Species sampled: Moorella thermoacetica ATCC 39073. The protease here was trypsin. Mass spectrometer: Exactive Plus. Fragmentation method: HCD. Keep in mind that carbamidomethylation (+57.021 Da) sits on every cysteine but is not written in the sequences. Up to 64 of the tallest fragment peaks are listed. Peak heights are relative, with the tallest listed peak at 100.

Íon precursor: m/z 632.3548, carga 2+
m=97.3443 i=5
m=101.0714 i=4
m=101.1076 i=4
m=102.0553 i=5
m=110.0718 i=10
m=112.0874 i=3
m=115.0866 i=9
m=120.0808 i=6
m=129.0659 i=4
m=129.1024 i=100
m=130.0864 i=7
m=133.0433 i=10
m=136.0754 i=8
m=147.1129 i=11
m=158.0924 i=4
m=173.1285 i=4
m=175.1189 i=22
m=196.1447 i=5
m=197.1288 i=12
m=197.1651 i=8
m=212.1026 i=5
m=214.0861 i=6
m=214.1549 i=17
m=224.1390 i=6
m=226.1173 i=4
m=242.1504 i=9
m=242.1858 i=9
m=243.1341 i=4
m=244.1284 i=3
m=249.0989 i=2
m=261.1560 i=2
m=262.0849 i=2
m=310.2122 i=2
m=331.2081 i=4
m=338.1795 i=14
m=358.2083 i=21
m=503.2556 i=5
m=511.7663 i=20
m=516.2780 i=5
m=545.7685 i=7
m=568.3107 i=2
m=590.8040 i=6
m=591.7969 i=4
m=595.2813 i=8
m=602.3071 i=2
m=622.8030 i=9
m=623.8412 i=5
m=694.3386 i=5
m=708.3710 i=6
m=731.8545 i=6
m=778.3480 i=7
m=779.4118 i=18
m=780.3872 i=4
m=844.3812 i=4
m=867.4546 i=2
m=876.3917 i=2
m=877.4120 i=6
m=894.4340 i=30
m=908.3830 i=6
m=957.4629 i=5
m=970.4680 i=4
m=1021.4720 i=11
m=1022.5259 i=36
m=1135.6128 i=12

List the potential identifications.
KIKDAIQEYR
Match probability: 0.99

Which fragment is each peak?
1022.5259 -> y8, 894.4340 -> y7, 175.1189 -> y1, 511.7663 -> y8++, 779.4118 -> y6, 338.1795 -> y2, 1135.6128 -> y9, 242.1858 -> b2, 136.0754 -> immonium Y, 595.2813 -> y4, 708.3710 -> y5, 877.4120 -> y7-NH3, 503.2556 -> y8-NH3++, 102.0553 -> immonium E, 623.8412 -> precursor-NH3++, 101.1076 -> a1, 101.0714 -> immonium Q, 158.0924 -> y1-NH3, 112.0874 -> immonium R-NH3, 568.3107 -> y9++

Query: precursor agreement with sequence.
The calculated m/z equals 632.3564; accordingly, the error equals -2.6 ppm.

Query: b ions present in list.
b2.